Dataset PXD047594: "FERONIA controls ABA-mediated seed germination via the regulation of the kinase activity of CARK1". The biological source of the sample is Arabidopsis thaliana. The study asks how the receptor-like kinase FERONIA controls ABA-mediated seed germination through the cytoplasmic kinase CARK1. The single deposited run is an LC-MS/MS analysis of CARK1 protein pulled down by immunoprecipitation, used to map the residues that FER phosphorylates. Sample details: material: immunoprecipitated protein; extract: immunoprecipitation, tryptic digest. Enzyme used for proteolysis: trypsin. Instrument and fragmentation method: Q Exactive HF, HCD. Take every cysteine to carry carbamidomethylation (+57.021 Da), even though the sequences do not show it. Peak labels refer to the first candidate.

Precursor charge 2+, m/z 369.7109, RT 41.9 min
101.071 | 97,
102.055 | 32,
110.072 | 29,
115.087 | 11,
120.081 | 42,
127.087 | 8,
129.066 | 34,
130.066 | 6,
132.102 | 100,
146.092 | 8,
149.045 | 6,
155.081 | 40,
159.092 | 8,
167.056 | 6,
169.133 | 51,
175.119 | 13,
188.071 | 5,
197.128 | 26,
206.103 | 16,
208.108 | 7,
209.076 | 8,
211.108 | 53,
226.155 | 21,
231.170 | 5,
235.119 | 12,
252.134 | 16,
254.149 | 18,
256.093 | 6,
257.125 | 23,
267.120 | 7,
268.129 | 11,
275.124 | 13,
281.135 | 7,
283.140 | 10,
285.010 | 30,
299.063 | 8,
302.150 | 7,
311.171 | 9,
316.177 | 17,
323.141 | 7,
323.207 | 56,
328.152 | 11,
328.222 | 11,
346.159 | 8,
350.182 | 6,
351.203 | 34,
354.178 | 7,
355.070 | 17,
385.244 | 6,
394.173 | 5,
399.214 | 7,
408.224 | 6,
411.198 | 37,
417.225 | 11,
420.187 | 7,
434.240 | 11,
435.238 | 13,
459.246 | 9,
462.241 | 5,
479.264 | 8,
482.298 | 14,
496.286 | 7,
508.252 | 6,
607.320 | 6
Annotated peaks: 132.102 (y(1)) | 231.170 (y(2)) | 328.222 (y(3)) | 385.244 (y(4)) | 482.298 (y(5)) | 129.066 (b(2)) | 257.125 (b(3)) | 354.178 (b(4)) | 411.198 (b(5)) | 508.252 (b(6)) | 607.320 (b(7)) | 394.173 (b(5)-NH3) | 101.071 (a(2)) | 252.134 (int PGP) | 254.149 (int GPV) | 283.140 (int QPG) | 351.203 (int PGPV)
Best match: GAQPGPVL
Confidence: confident, 98%
Monoisotopic mass: 737.4072 Da
Precursor error: +0.1 ppm
Share of listed intensity explained: 38%
Bond coverage: 6 of 7
Stretches of unproven order: G1-A2